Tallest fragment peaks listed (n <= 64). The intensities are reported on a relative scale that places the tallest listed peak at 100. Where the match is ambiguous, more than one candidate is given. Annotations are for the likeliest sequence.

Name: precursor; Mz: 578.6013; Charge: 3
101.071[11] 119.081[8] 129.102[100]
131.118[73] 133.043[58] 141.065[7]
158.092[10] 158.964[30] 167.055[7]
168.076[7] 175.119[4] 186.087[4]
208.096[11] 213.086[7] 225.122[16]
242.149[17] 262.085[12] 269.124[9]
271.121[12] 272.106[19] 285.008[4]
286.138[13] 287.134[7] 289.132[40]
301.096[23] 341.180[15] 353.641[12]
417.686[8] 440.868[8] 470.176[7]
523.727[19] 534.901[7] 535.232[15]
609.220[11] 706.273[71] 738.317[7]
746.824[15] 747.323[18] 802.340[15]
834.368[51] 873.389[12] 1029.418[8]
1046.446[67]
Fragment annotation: 175.119 (y1 +R), 168.076 (y2^2+ +C[+57.0215]), 609.220 (y4 +NC[+57.0215]), 706.273 (y5 +P), 353.641 (y5^2+), 834.368 (y6 +K), 417.686 (y6^2+), 1046.446 (y8 +PD), 523.727 (y8^2+), 746.824 (y12^2+), 242.149 (b2 +LQ), 158.092 (y1-17), 1029.418 (y8-17), 738.317 (y12-17^2+), 802.340 (y13-17^2+), 225.122 (b2-17), 269.124 (QGT-18 internal), 287.134 (QGT internal), 341.180 (KPD internal), 101.071 (Q immonium), 133.043 (C(cam) immonium), 747.323 (y12^2+ iso1)
Rank 1: LQGTC[+57.0215]KPDKPNC[+57.0215]C[+57.0215]R - 99%
Mods: carbamidomethylation on C5, carbamidomethylation on C12 and carbamidomethylation on C13 | Chemical formula: C68H116N24O23S3 | Calculated mass: 1732.7807 Da | Precursor error: +0.8 ppm | Explained intensity: 52% | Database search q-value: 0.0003 | From protein: Beta-defensin 1 (Defb1, O89117) | Species: Rattus norvegicus | Precursor neutral mass: 1732.782 Da | Order not shown by the fragments: L1-Q2, G3-K6, P7-D8, N11-C12

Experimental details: This one is from Rattus norvegicus. Sample details: method: nanoLC-MS/MS, data-dependent acquisition, label-free. Cleavage enzyme: trypsin.